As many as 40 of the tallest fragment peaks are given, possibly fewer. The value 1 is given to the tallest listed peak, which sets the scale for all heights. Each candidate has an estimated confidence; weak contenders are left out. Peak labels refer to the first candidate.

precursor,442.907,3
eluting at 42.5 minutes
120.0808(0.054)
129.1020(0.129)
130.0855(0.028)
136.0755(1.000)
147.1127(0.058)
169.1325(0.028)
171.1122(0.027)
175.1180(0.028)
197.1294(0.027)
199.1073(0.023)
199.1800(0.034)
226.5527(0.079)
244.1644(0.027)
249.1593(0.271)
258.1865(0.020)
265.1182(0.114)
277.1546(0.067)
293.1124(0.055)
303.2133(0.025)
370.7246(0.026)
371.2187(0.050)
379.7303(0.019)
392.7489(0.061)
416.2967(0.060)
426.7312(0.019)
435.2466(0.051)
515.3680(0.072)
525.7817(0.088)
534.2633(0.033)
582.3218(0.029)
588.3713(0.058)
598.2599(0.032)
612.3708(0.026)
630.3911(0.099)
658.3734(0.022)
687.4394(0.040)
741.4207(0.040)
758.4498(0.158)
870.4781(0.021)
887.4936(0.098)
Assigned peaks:
147.11	y1
303.21	y2
416.30	y3
515.37	y4
258.19	y4++
630.39	y5
758.45	y6
379.73	y6++
887.49	y7
525.78	y8++
582.32	y9++
277.15	b2
129.10	y1-H2O
130.09	y1-NH3
741.42	y6-NH3
370.72	y6-H2O++
371.22	y6-NH3++
435.25	y7-H2O++
249.16	a2
265.12	YE-CO internal
293.11	YE internal
136.08	immonium Y
Leading candidate: YLYEQDVLRK (99%)
Modified residues: none; Elemental formula: C61H95N15O18; Intensity explained: 80%; Bonds covered: 9 of 9; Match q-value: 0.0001; Precursor neutral mass: 1325.699 Da

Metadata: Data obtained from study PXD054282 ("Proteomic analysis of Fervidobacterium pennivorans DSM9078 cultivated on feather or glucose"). The sample was taken from Fervidobacterium pennivorans DSM 9078. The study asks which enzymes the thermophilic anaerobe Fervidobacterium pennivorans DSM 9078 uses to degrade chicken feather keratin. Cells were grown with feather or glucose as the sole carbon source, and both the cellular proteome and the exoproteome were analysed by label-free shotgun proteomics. Enzymatic digestion was performed using trypsin. Instrument | Orbitrap Exploris 480.